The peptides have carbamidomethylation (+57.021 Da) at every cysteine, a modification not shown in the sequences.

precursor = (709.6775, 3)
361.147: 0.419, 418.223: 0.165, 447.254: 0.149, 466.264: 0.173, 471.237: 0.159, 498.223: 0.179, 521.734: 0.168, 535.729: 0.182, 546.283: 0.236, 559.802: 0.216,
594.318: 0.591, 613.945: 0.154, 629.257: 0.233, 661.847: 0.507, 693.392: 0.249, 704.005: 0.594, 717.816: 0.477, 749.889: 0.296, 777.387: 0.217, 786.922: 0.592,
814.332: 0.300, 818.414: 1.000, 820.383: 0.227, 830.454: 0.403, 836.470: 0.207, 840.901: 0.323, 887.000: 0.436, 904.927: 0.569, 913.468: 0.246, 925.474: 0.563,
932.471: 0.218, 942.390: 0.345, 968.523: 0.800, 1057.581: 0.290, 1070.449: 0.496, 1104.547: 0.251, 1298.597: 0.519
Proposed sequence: (fo)-FQGMHGQQQVQHVFQTAK
Probability correct: 0.85
Not ruled out: other (0.15)
Monoisotopic mass: 2126.0116 Da
Precursor error: -0.4 ppm
Share of listed intensity explained: 54%
Bond coverage: 11 of 17
From protein: 2S seed storage protein 5 (SESA5, Q9FH31)
Neutral mass: 2126.011 Da
Peak labels:
361.147 → b3
447.254 → y4
471.237 → y8-NH3²⁺
535.729 → b9²⁺
594.318 → y5
629.257 → b5
693.392 → y6
704.005 → prec-NH3³⁺
717.816 → b12²⁺
749.889 → y13²⁺
814.332 → b7
818.414 → y14²⁺
830.454 → y7
840.901 → b14²⁺
904.927 → b15²⁺
942.390 → b8
1057.581 → y9
1070.449 → b9

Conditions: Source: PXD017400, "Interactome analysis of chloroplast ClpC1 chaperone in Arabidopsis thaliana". Sample species: Arabidopsis thaliana. Experimental condition: material: rosette leaf, StrepTactin affinity eluate. Digested with trypsin. Instrument used: Q Exactive.